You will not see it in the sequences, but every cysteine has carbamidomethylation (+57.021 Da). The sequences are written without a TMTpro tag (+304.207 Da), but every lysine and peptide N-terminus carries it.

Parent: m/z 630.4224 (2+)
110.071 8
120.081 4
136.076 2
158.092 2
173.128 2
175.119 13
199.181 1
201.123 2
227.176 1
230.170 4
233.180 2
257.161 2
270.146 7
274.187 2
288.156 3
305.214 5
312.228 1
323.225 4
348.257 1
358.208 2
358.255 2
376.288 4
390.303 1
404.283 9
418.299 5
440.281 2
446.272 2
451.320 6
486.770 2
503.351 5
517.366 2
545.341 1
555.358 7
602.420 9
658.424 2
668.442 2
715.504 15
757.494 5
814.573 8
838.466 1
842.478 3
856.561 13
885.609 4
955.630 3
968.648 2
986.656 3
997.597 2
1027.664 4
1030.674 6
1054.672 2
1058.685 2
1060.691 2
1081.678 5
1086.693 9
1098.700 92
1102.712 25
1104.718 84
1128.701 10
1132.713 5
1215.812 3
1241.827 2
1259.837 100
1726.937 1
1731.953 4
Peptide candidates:
  VVVLVATVR	99%
Monoisotopic mass: 1258.8297 Da
Precursor error: +0.4 ppm
Matched intensity: 38%
Bond coverage: 8 of 8
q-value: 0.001
Observed mass: 1258.830 Da
Cleavage: one end was not made by the enzyme
Residues the ladder does not order: none
Peak identities:
| m/z | ion |
|---|---|
| 158.092 | y1-NH3 |
| 175.119 | y1 |
| 257.161 | y2-NH3 |
| 274.187 | y2 |
| 305.214 | intact tag |
| 358.208 | y3-NH3 |
| 376.288 | a1 |
| 404.283 | b1 |
| 446.272 | y4 |
| 503.351 | b2 |
| 545.341 | y5 |
| 602.420 | b3 |
| 658.424 | y6 |
| 715.504 | b4 |
| 757.494 | y7 |
| 814.573 | b5 |
| 856.561 | y8 |
| 885.609 | b6 |
| 968.648 | b7-H2O |
| 986.656 | b7 |
| 1259.837 | precursor |

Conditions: Sample source (organism): Rattus norvegicus. Conditions of this sample: material: hippocampus; time: young adult (8 weeks old at start); tmt mix: ethanol gavage and water gavage rats; fraction: 23. Proteins were cut into peptides with trypsin. Measured on Q Exactive HF.